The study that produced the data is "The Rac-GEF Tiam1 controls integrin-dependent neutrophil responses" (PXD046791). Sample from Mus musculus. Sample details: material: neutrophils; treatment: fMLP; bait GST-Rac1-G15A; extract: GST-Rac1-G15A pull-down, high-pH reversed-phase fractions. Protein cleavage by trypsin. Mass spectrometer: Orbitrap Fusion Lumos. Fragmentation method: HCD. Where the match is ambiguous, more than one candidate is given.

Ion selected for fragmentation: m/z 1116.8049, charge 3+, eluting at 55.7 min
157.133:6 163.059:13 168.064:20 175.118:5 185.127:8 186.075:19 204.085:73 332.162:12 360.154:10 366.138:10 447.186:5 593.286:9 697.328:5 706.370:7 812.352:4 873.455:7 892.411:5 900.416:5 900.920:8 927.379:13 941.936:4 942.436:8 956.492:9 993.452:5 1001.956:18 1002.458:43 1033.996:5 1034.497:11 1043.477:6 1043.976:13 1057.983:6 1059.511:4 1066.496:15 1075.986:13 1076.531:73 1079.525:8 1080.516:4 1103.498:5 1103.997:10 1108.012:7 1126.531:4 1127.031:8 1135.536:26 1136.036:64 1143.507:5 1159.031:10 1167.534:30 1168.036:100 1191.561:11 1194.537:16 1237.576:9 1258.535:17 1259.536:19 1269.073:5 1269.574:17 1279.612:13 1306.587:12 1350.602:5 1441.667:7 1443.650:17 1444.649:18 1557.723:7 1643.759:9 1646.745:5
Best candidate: ALM(ox)PFDSLHDDPC(cam)LLTNR, glycosylated (about 1216 Da of glycan, composition uncertain), taking the precursor as the M+1 isotope peak (90%)
Fragment annotation:
157.133 6 a2+
163.059 13 n/a
168.064 20 oxonium HexNAc-2H2O
175.118 5 y1+
185.127 8 b2+
186.075 19 oxonium HexNAc-H2O
204.085 73 oxonium HexNAc
332.162 12 b3+
360.154 10 int PFD
366.138 10 oxonium HexHexNAc
447.186 5 int PFDS
593.286 9 n/a
697.328 5 int PFDSLH
706.370 7 n/a
812.352 4 n/a
873.455 7 y7+
892.411 5 n/a
900.416 5 y15++
900.920 8 y15++ M+1
927.379 13 n/a
941.936 4 n/a
942.436 8 n/a
956.492 9 n/a
993.452 5 n/a
1001.956 18 n/a
1002.458 43 n/a
1033.996 5 n/a
1034.497 11 n/a
1043.477 6 n/a
1043.976 13 n/a
1057.983 6 n/a
1059.511 4 n/a
1066.496 15 n/a
1075.986 13 n/a
1076.531 73 n/a
1079.525 8 n/a
1080.516 4 n/a
1103.498 5 n/a
1103.997 10 n/a
1108.012 7 n/a
1126.531 4 n/a
1127.031 8 n/a
1135.536 26 n/a
1136.036 64 n/a
1143.507 5 b10+
1159.031 10 n/a
1167.534 30 Y1++
1168.036 100 n/a
1191.561 11 n/a
1194.537 16 b11-CH4SO+
1237.576 9 n/a
1258.535 17 b11+
1259.536 19 b11+ M+1
1269.073 5 Y2++
1269.574 17 n/a
1279.612 13 n/a
1306.587 12 n/a
1350.602 5 n/a
1441.667 7 n/a
1443.650 17 n/a
1444.649 18 n/a
1557.723 7 n/a
1643.759 9 n/a
1646.745 5 n/a